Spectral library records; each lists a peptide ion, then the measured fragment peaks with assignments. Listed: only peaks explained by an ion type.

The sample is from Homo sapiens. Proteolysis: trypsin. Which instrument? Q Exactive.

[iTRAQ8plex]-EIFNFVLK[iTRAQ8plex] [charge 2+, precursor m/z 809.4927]
(102.055) 7 = E immonium
(305.209) 33 = tag ion
(406.255) 9 = a(1)
(434.252) 100 = b(1)
(451.315) 73 = y(1)
(519.343) 10 = a(2)
(547.337) 34 = b(2)
(564.399) 27 = y(2)
(663.469) 8 = y(3)
(694.405) 15 = b(3)
(927.523) 12 = a(5)
(955.516) 27 = b(5)
(1054.582) 16 = b(6)
(1167.659) 7 = b(7)
Confidence: 99%